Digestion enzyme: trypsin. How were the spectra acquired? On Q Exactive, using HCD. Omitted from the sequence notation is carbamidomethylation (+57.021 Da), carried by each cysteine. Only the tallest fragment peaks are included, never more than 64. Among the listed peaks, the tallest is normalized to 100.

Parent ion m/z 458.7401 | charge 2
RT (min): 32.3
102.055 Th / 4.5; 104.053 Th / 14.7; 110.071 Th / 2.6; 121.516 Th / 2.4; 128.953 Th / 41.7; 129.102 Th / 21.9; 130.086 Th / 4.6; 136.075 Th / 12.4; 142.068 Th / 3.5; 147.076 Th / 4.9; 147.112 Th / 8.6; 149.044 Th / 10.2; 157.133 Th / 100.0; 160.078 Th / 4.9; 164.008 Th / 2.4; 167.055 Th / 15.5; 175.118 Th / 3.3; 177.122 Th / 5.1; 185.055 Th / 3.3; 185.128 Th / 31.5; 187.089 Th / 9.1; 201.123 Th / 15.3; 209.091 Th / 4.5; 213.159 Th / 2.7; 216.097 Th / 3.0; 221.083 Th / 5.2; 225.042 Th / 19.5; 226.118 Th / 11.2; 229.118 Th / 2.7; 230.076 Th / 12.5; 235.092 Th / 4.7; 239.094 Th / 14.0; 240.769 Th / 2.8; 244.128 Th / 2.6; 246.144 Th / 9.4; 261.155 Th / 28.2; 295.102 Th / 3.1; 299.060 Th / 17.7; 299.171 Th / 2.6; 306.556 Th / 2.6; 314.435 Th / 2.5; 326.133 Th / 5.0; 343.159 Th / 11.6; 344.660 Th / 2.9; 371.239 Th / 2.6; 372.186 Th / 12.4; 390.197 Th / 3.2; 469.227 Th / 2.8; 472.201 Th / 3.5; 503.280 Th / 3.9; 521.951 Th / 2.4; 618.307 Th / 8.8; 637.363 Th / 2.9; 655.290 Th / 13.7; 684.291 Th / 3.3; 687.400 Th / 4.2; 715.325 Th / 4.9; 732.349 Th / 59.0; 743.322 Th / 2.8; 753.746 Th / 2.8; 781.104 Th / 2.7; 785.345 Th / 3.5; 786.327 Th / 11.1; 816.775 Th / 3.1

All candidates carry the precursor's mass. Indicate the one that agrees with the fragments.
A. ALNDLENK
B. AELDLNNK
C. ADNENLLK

A

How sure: firm, 99%
Fragment ions:
102.055,imm(E)
129.102,y1-18
130.086,y1-17
147.112,y1
157.133,a2
185.128,b2
201.123,internal DL-28
229.118,internal DL
230.076,internal ND
244.128,y2-17
261.155,y2
299.171,b3
343.159,internal LND
372.186,y3-18
390.197,y3
472.201,internal NDLE
503.280,y4
618.307,y5
715.325,y6-17
732.349,y6